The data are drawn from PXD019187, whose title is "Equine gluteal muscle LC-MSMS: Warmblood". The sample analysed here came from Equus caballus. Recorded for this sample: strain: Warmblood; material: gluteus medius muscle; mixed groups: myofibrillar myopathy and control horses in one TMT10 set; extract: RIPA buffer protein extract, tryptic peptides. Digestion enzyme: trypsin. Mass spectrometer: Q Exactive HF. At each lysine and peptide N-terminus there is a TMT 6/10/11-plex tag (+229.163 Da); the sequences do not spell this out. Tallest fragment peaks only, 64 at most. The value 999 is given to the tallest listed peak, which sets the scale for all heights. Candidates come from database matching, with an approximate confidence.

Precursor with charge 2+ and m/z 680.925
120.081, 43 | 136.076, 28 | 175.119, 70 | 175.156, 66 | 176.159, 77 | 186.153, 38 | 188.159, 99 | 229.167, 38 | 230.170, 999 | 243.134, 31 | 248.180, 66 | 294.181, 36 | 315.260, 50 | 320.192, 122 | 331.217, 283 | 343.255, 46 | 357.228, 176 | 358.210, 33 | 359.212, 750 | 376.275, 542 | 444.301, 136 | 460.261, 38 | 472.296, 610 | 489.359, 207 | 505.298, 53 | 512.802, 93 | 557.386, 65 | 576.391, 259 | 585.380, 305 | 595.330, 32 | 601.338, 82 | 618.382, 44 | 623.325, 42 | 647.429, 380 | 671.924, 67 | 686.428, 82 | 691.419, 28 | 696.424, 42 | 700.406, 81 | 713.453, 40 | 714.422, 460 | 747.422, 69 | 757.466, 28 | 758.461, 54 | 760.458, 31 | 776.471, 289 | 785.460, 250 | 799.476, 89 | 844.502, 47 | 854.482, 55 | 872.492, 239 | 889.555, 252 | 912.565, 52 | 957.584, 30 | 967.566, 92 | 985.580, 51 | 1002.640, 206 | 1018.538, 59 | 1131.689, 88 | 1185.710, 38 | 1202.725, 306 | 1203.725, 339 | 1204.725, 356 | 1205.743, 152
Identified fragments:
- 376.275: y1
- 489.359: y2
- 576.391: y3
- 647.429: y4
- 776.471: y5
- 889.555: y6
- 1002.640: y7
- 359.212: b1
- 472.296: b2
- 585.380: b3
- 714.422: b4
- 785.460: b5
- 872.492: b6
- 985.580: b7
- 758.461: y5-H2O
- 854.482: b6-H2O
- 967.566: b7-H2O
- 331.217: a1
- 444.301: a2
- 557.386: a3
- 686.428: a4
- 757.466: a5
- 844.502: a6
- 957.584: a7
- 671.924: prec-H2O++
- 243.134: int(LE)
- 230.170: cleaved tag
Candidates, best first:
  ELLEASLK (prob. 0.99)
Modified residues: only the fixed ones
Explained intensity: 68%
Backbone bonds with an ion: 7 of 7
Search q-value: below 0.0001
Taxon: Equus caballus
Residues whose order the peaks leave open: none